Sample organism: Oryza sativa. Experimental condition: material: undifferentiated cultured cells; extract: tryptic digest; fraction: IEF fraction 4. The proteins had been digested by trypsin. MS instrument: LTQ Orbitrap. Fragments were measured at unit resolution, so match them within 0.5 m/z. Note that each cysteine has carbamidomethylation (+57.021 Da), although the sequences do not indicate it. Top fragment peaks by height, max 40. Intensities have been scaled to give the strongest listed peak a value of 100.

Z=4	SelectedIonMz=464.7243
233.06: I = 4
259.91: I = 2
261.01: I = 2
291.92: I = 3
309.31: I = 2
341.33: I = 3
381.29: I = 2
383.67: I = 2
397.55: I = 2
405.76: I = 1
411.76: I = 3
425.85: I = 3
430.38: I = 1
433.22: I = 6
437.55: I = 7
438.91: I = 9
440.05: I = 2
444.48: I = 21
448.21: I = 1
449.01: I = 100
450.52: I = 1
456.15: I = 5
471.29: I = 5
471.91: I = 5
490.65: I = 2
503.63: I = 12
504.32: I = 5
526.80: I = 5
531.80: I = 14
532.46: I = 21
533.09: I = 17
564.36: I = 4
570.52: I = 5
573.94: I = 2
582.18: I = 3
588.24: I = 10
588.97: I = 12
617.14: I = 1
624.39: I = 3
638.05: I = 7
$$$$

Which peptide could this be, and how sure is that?
M(+15.99)LSPHVLGEDHYNTAR, confident

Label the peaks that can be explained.
a2 at 233.06, b2 at 261.01, y7^2 at 438.91, y8^2 or y13^3 at 503.63, y9^2 at 531.80, b5 at 582.18, y10^2 at 588.24, y5 at 624.39, y11^2 at 638.05